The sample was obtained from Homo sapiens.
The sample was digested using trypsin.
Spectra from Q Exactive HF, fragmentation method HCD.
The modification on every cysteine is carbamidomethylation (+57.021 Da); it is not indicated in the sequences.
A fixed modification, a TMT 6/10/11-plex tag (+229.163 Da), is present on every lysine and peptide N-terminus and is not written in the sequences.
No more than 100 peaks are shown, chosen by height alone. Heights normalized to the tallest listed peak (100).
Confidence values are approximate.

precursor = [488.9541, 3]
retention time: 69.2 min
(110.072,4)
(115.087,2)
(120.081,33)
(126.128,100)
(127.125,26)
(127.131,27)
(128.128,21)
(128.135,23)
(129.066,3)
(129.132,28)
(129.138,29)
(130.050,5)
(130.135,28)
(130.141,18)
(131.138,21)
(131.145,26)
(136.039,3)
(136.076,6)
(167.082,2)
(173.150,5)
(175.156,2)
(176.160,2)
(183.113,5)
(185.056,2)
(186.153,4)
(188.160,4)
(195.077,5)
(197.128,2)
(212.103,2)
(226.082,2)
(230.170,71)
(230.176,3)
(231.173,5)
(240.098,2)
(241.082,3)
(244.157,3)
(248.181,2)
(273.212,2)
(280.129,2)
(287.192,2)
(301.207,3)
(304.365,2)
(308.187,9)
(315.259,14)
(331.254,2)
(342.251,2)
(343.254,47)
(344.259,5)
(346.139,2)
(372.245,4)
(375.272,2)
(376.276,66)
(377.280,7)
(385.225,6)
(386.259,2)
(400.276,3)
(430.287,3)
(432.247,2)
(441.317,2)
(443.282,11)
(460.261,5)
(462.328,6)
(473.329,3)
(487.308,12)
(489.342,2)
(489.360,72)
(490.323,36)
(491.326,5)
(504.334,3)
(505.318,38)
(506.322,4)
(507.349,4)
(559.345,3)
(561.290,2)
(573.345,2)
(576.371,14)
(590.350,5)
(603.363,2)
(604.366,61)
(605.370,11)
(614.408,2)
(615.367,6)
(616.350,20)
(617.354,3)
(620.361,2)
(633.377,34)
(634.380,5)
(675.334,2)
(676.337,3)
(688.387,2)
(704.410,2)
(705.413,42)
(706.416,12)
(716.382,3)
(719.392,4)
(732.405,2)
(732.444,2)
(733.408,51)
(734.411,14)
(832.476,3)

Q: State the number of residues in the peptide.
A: 8 amino acid residues.

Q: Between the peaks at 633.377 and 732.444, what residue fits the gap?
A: The gap equals 99.067 and corresponds to valine (V), which has a residue mass of 99.068.

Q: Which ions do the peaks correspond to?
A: immonium F at 120.081 | reporter ion at 126.128 | reporter ion at 127.125 | reporter ion at 127.131 | reporter ion at 128.128 | reporter ion at 128.135 | reporter ion at 129.132 | reporter ion at 129.138 | reporter ion at 130.135 | reporter ion at 130.141 | reporter ion at 131.138 | reporter ion at 131.145 | whole tag at 230.170 | whole tag iso1 at 231.173 | y2-H2O++ at 244.157 | y3-H2O++ at 308.187 | a1 at 315.259 | b1 at 343.254 | b1 iso1 at 344.259 | y1 at 376.276 | y1 iso1 at 377.280 | a2 at 462.328 | y2-H2O at 487.308 | y2 at 505.318 | y2 iso1 at 506.322 | a3 at 576.371 | b3 at 604.366 | b3 iso1 at 605.370 | y3-H2O at 615.367 | y3-NH3 at 616.350 | y3-NH3 iso1 at 617.354 | y3 at 633.377 | y3 iso1 at 634.380 | a4 at 705.413 | a4 iso1 at 706.416 | b4-NH3 at 716.382 | y4 at 732.444 | b4 at 733.408 | b4 iso1 at 734.411 | b5 at 832.476

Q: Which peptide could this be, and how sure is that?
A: LFNEVQEK (prob. 99%)

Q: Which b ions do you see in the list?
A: b1, b3, b4 and b5.

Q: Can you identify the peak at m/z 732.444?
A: m/z 732.444 represents y4, namely the last 4 residues (VQEK), charge 1+.

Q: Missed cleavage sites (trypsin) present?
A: No.

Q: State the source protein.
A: RNA cytidine acetyltransferase (NAT10, Q9H0A0), residues 905 to 912.